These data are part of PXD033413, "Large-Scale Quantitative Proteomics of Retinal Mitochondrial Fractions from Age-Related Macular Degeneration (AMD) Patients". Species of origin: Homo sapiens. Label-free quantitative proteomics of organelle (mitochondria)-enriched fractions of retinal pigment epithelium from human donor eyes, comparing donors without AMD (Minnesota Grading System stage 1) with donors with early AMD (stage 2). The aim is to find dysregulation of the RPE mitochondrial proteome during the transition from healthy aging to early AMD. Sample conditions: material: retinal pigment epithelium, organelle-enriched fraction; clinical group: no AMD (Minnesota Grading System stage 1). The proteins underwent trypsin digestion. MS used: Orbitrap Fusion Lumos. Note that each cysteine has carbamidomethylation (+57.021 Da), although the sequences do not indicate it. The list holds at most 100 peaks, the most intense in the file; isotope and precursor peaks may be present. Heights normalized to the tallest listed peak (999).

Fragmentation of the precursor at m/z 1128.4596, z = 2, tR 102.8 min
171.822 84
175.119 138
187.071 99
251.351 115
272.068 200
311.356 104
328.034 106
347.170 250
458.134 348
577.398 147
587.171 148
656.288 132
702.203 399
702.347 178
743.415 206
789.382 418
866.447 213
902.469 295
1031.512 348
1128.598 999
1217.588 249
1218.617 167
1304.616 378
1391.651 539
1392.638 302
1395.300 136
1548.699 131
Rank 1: [Gln->pyro-Glu]-QCGEEDYSSWELSNLQGDR
Reliability: 99%
Modified residues: cyclisation to pyroglutamate on the N-terminus; Chemical formula: C93H134N26O38S; Precursor error: -1.2 ppm; Bond coverage: 13 of 18; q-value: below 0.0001; Source protein: VPS10 domain-containing receptor SorCS2 (SORCS2, Q96PQ0); Position in protein: 648-666; Species: Homo sapiens; Precursor neutral mass: 2254.905 Da; Order taken from the database: Q1-C2, G3-E4, N14-Q16, G17-D18
Fragment annotation: 175.12 -> y1, 347.17 -> y3, 702.35 -> y6, 789.38 -> y7, 902.47 -> y8, 1031.51 -> y9, 1217.59 -> y10, 1304.62 -> y11, 1391.65 -> y12, 272.07 -> b2, 458.13 -> b4, 587.17 -> b5, 702.20 -> b6, 187.07 -> GE internal